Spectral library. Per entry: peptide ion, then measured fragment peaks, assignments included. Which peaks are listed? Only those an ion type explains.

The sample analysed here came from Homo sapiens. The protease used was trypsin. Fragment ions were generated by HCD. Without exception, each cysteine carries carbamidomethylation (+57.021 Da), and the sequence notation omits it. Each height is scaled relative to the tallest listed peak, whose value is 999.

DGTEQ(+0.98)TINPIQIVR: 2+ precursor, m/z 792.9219
```text
158.093(27) = y1-NH3
173.056(21) = b2
175.120(205) = y1
185.166(33) = IV-CO internal
187.145(18) = TI-CO internal
197.129(18) = TI-H2O internal
200.140(17) = IN-CO internal
212.104(29) = NP internal
213.088(110) = TE-H2O internal
213.161(52) = IV internal
215.140(17) = TI internal
228.135(24) = IN internal
231.098(48) = TE internal
241.083(62) = EQ(+0.98)-H2O internal
242.150(19) = IQ internal
246.109(17) = a3
256.094(189) = b3-H2O
257.161(28) = y2-NH3
259.094(49) = EQ(+0.98) internal
274.105(66) = b3
274.188(109) = y2
325.188(17) = INP internal
339.204(93) = PIQ internal
342.130(57) = TEQ(+0.98)-H2O internal
360.142(38) = TEQ(+0.98) internal
385.137(122) = b4-H2O
387.273(139) = y3
403.148(24) = b4
452.289(41) = PIQI internal
497.320(28) = y4-H2O
498.308(41) = y4-NH3
514.183(46) = b5-H2O
515.332(152) = y4
532.194(17) = b5
615.229(68) = b6-H2O
628.417(41) = y5
708.446(51) = y6-NH3
725.470(999) = y6
728.319(31) = b7-H2O
822.490(89) = y7-NH3
839.514(769) = y7
952.597(306) = y8
1053.646(299) = y9
1164.684(34) = y10-H2O
1182.694(89) = y10
1311.742(15) = y11
```
Assignment confidence: 95%

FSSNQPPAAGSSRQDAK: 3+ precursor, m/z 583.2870
```text
101.072(63) = imm(Q)
120.081(561) = imm(F)
129.066(21) = AG internal
129.103(160) = y1-H2O
130.087(64) = y1-NH3
141.103(59) = PA-CO internal
147.113(127) = y1
157.061(27) = SS-H2O internal
169.098(69) = PA internal
175.072(22) = SS internal
184.073(35) = SN-H2O internal
195.114(63) = PP internal
200.140(21) = y2-H2O
201.124(19) = y2-NH3
202.083(83) = SN internal
207.114(186) = a2
217.098(87) = b2-H2O
218.151(219) = y2
235.108(113) = b2
240.135(35) = PAA internal
243.110(66) = NQ internal
266.151(33) = PPA internal
304.130(61) = b3-H2O
312.132(32) = SNQ-H2O internal
330.142(41) = SNQ internal
337.187(25) = PPAA internal
417.174(23) = SSNQ internal
418.174(31) = b4-H2O
436.183(24) = b4
460.238(31) = y9 2+
495.755(35) = y10 2+
535.273(29) = y11-H2O 2+
544.280(307) = y11 2+
547.215(27) = b5-NH3
564.245(37) = b5
592.807(999) = y12 2+
647.832(51) = y13-H2O 2+
648.325(133) = y13-NH3 2+
713.859(22) = y14 2+
748.861(22) = y15-NH3 2+
757.374(45) = y15 2+
791.396(20) = y7
800.890(31) = y16 2+
848.424(79) = y8
919.461(65) = y9
990.500(51) = y10
1087.554(105) = y11
1184.601(64) = y12
```
Assignment confidence: 99%

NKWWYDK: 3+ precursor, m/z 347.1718
```text
129.103(198) = y1-H2O
130.087(142) = y1-NH3
136.076(248) = imm(Y)
147.113(279) = y1
159.092(156) = imm(W)
213.106(115) = y3 2+
226.120(109) = b2-NH3
243.146(51) = b2
244.129(39) = y2-H2O
245.113(41) = y2-NH3
262.140(574) = y2
279.097(16) = YD internal
297.633(65) = y4-NH3 2+
306.147(14) = y4 2+
345.171(41) = WW-CO internal
373.167(39) = WW internal
407.193(16) = y3-H2O
412.199(15) = b3-NH3
425.204(999) = y3
429.227(59) = b3
454.720(52) = y6-NH3 2+
463.233(122) = y6 2+
598.280(15) = b4-NH3
611.285(137) = y4
615.303(54) = b4
779.352(12) = y5-H2O
797.361(76) = y5
```
Assignment confidence: 99%

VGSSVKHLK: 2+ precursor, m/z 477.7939
```text
110.072(485) = imm(H)
129.103(999) = a2
130.087(302) = y1-NH3
147.113(642) = y1
157.098(458) = b2
223.157(108) = HL-CO internal
251.152(119) = HL internal
260.197(161) = y2
313.151(99) = b4-H2O
397.255(473) = y3
399.746(171) = y7 2+
419.253(131) = y8-H2O 2+
428.257(587) = y8 2+
468.785(91) = parent-H2O 2+
525.351(164) = y4
677.372(285) = b7-H2O
711.457(119) = y6
798.484(111) = y7
808.468(132) = b8
855.499(453) = y8
```
Assignment confidence: 99%